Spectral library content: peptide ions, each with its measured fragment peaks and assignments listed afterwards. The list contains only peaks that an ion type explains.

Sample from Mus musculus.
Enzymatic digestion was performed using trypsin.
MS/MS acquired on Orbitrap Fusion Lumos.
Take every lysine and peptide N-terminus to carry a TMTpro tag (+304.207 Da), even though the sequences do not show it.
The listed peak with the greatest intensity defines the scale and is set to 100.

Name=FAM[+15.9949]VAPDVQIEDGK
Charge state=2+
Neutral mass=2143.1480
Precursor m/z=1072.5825
# mz,I(rel),ion
508.342,100,y(2)
1304.703,75,y(9)
452.283,75,b(1)
523.320,67,b(2)
776.464,62,b(5)-CH4SO
840.462,50,b(5)
670.356,48,b(3)
705.427,42,b(4)-CH4SO
752.413,42,y(4)
623.370,40,y(3)
606.358,38,b(3)-CH4SO
424.288,36,a(1)
1092.621,35,y(7)
769.425,34,b(4)
305.214,34,cleaved tag
451.320,31,y(1)
865.496,28,y(5)
1375.739,26,y(10)
988.545,24,b(7)-CH4SO
993.556,17,y(6)
1052.542,15,b(7)
741.428,14,a(4)
1572.819,14,b(12)-CH4SO
440.215,13,int(PDVQ)
1628.879,10,y(13)-CH4SO
1087.617,9,b(8)-CH4SO
1474.813,7,y(11)
553.297,7,int(PDVQI)
975.543,7,y(6)-H2O
1151.606,6,b(8)
751.410,6,b(4)-H2O
END
Posterior probability: 0.99

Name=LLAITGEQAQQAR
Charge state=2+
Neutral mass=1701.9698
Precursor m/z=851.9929
# mz,I(rel),ion
418.297,100,b(1)
1285.682,79,y(12)
1172.596,66,y(11)
602.417,59,b(3)
988.478,52,y(9)
531.380,48,b(2)
1101.559,45,y(10)
390.302,45,a(1)
715.501,37,b(4)
305.213,35,cleaved tag
701.367,34,y(6)
175.118,29,y(1)
887.429,25,y(8)
816.549,15,b(5)
1002.612,15,b(7)
1130.669,10,b(8)
573.308,8,y(5)
1201.705,7,b(9)
502.270,7,y(4)
873.569,7,b(6)
374.214,7,y(3)
503.386,6,a(2)
830.410,6,y(7)
1329.761,5,b(10)
246.154,5,y(2)
574.421,5,a(3)
687.507,5,a(4)
158.092,4,y(1)-NH3
229.128,4,y(2)-NH3
1268.657,4,y(12)-NH3
328.161,4,int(QAQ)
416.175,3,int(TGEQ)
200.102,3,int(QA)
357.187,3,y(3)-NH3
288.118,3,int(TGE)
END
Posterior probability: 0.99

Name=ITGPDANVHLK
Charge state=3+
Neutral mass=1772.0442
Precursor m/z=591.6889
# mz,I(rel),ion
701.461,100,y(3)
451.318,83,y(1)
564.402,80,y(2)
973.524,62,b(7)
788.445,51,b(5)
1072.592,49,b(8)
418.297,41,b(1)
110.071,40,imm H
859.481,37,b(6)
576.366,23,b(3)
519.345,20,b(2)
1209.651,19,b(9)
1355.756,14,y(10)
985.608,13,y(6)
800.529,12,y(4)
305.213,10,cleaved tag
1044.596,8,a(8)
251.149,8,int(HL)
371.155,8,int(TGPD)
1254.710,7,y(9)
914.571,6,y(5)
390.302,6,a(1)
270.108,6,int(GPD)
223.154,6,int(HL-CO)
945.529,6,a(7)
213.086,5,int(PD)
1197.686,4,y(8)
1322.736,4,b(10)
237.134,4,int(VH)
770.434,3,b(5)-H2O
186.086,3,int(AN)
1192.628,3,b(9)-NH3
585.684,3,precursor-H2O+++
398.166,3,int(PDAN)
831.489,2,a(6)
422.213,2,int(ANVH)
955.513,2,b(7)-H2O
END
Posterior probability: 0.99

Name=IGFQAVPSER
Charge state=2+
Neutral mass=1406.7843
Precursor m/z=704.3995
# mz,I(rel),ion
175.118,100,y(1)
990.498,90,y(9)
418.298,86,b(1)
821.483,70,b(5)
488.245,65,y(4)
471.219,61,y(4)-NH3
920.551,58,b(6)
750.446,48,b(4)
390.302,47,a(1)
305.214,43,cleaved tag
622.387,19,b(3)
786.408,18,y(7)
658.353,18,y(6)
404.192,18,int(GFQA)
587.312,18,y(5)
793.490,15,a(5)
695.390,14,precursor-H2O++
933.476,14,y(8)
475.319,14,b(2)
158.092,12,y(1)-NH3
374.167,10,y(3)-NH3
120.080,9,imm F
333.158,9,int(GFQ)
END
Posterior probability: 0.99